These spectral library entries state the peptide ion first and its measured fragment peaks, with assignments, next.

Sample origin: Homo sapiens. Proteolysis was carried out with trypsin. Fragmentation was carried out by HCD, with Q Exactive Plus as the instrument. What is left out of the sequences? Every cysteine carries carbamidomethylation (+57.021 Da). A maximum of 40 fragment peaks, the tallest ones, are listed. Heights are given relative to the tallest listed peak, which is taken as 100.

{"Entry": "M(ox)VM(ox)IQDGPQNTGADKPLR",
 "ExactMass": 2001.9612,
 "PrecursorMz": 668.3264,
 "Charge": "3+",
 "Mz": [101.071, 110.071, 115.087, 120.081, 127.087, 129.102, 136.076, 147.113, 155.118, 175.119, 199.180, 219.079, 219.116, 226.117, 233.132, 247.110, 254.150, 272.164, 313.129, 330.147, 342.678, 366.148, 369.225, 385.255, 394.146, 513.351, 620.352, 627.332, 684.348, 716.331, 739.868, 740.353, 756.439, 845.474, 857.481, 902.483, 909.462, 931.429, 966.482, 971.524],
 "rel_int": [21, 22, 15, 23, 14, 33, 29, 22, 18, 29, 16, 14, 56, 29, 18, 25, 15, 17, 15, 21, 16, 14, 21, 34, 24, 43, 26, 26, 100, 34, 13, 16, 32, 25, 20, 36, 30, 13, 46, 23],
 "annotation": ["imm(Q)", "", "", "", "", "", "", "", "", "y(1)", "", "", "a(2)", "", "", "b(2)", "", "", "", "b(3)-CH4SO", "", "a(3)", "", "y(3)", "b(3)", "y(4)", "", "y(12)²⁺", "", "", "y(14)-H2O²⁺", "y(14)-NH3²⁺", "y(7)", "", "y(8)", "", "", "", "", "y(9)"]}
Match probability: 99%

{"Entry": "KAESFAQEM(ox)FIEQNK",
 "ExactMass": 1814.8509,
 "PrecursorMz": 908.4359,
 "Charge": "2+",
 "Mz": [101.071, 110.072, 120.081, 129.102, 130.086, 136.076, 138.055, 147.113, 175.119, 200.139, 226.118, 244.130, 261.156, 311.171, 329.182, 371.203, 372.188, 389.214, 398.201, 500.243, 518.258, 563.278, 634.313, 778.407, 844.410, 861.431, 867.923, 876.436, 891.421, 974.453, 990.473, 1054.493, 1101.526, 1121.520, 1182.541, 1185.516, 1189.562, 1190.583, 1298.599, 1423.655],
 "rel_int": [13, 18, 22, 100, 14, 15, 12, 34, 17, 12, 18, 12, 41, 13, 15, 20, 22, 17, 9, 20, 42, 14, 13, 11, 21, 11, 10, 37, 19, 10, 14, 11, 10, 9, 11, 13, 14, 9, 11, 11],
 "annotation": ["imm(Q)", "", "imm(F)", "y(1)-H2O", "y(1)-NH3", "", "", "y(1)", "", "b(2)", "", "y(2)-NH3", "y(2)", "b(3)-H2O", "b(3)", "y(3)-H2O", "y(3)-NH3", "y(3)", "b(4)-H2O", "y(4)-H2O", "y(4)", "b(5)", "b(6)", "y(6)", "", "", "", "parent-CH4SO²⁺", "b(8)", "b(9)-CH4SO", "", "y(8)", "", "b(10)-CH4SO", "y(9)", "b(10)", "", "", "b(11)", ""]}
Match probability: 99%

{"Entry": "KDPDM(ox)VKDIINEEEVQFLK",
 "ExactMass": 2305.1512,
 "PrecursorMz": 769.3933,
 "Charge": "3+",
 "Mz": [101.071, 102.055, 120.081, 129.102, 130.087, 147.113, 201.123, 209.092, 226.119, 227.102, 228.135, 244.092, 244.129, 260.197, 360.123, 407.266, 456.210, 459.190, 473.221, 516.269, 529.762, 535.325, 568.296, 572.307, 634.393, 638.314, 702.312, 763.442, 815.398, 836.889, 892.479, 945.436, 951.960, 952.466, 1000.024, 1021.520, 1032.020, 1058.522, 1135.563, 1248.645],
 "rel_int": [6, 9, 28, 100, 12, 21, 13, 11, 24, 11, 8, 9, 27, 12, 12, 18, 6, 8, 14, 7, 10, 14, 6, 9, 13, 6, 19, 14, 8, 6, 18, 7, 8, 13, 7, 16, 10, 8, 35, 10],
 "annotation": ["imm(Q)", "imm(E)", "imm(F)", "y(1)-H2O", "y(1)-NH3", "y(1)", "", "", "b(2)-H2O", "b(2)-NH3", "int IN", "int NE", "b(2)", "y(2)", "int PDM(ox)", "y(3)", "b(4)", "int PDM(ox)V", "b(8)²⁺", "", "b(9)²⁺", "y(4)", "", "", "y(5)", "b(6)-CH4SO", "b(6)", "y(6)", "", "b(14)²⁺", "y(7)", "b(8)", "", "", "y(17)-CH4SO²⁺", "y(8)", "y(17)²⁺", "b(9)", "y(9)", "y(10)"]}
Match probability: 99%